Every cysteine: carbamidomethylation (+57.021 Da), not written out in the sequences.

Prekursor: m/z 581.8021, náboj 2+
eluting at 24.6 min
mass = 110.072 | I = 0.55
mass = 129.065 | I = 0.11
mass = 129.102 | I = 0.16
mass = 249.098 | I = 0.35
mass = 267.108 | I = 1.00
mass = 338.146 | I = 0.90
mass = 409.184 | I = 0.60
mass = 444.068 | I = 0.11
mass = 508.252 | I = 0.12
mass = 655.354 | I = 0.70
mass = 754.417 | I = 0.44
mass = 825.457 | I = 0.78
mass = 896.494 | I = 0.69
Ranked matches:
  (ac)-SHAAVGAPGTPR 0.90
Modifications: acetylation on the N-terminus; Formula: C49H79N17O16; Bond coverage: 4 of 11; Neutral mass: 1161.590 Da
Matched peaks: 267.108 is b2, 338.146 is b3, 825.457 is y9, 655.354 is y7, 896.494 is y10, 409.184 is b4, 110.072 is H immonium, 754.417 is y8, 249.098 is b2-H2O, 508.252 is b5, 129.065 is GA internal

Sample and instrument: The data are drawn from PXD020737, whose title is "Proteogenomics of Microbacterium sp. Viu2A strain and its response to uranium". The specimen is from Microbacterium sp. The sample: strain: Viu2A. Proteins were subjected to digestion with trypsin. Acquisition was done on Q Exactive HF.